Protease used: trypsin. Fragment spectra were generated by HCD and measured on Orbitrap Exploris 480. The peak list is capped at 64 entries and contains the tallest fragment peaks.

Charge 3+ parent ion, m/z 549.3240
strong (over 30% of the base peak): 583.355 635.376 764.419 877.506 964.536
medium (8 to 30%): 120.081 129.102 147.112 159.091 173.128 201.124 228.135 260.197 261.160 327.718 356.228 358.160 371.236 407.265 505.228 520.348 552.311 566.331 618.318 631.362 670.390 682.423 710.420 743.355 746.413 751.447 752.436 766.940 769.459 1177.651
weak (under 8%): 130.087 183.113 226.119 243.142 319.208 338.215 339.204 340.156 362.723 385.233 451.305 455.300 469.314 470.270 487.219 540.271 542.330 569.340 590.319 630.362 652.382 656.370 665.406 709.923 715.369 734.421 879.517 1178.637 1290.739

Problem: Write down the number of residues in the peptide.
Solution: A total of 14 residues.

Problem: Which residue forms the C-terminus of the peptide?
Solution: Lysine, symbol K.

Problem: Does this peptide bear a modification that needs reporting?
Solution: No modification to report.

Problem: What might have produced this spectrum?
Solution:
1. LNKLNVSIEDLFLK (99%)

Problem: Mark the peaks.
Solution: F immonium = 120.081, y1-H2O = 129.102, y1-NH3 = 130.087, y1 = 147.112, SI-CO internal = 173.128, SI-H2O internal = 183.113, SI internal = 201.124, b2 = 228.135, y2 = 260.197, LF internal = 261.160, b3-H2O = 338.215, b3-NH3 = 339.204, b3 = 356.228, IED internal = 358.160, b7++ = 385.233, y3 = 407.265, b4-H2O = 451.305, KLNV internal = 455.300, b4 = 469.314, NKLN internal = 470.270, EDLF internal = 505.228, y4 = 520.348, b5-NH3 = 566.331, b5 = 583.355, y5 = 635.376, b6-NH3 = 665.406, b6 = 682.423, y12++ = 709.923, y12++ M+1 = 710.420, y6-H2O = 746.413, b7-H2O = 751.447, b7-NH3 = 752.436, y6 = 764.419, y13++ = 766.940, b7 = 769.459, y7 = 877.506, y8 = 964.536, y10 = 1177.651, y11 = 1290.739

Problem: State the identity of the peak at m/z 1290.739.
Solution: The ion y11 accounts for m/z 1290.739: the last 11 residues (LNVSIEDLFLK), charge 1+.

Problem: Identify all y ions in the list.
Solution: y1, y2, y3, y4, y5, y6, y7, y8, y10, y11, y12 and y13.

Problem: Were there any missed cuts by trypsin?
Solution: 1 found, after K3.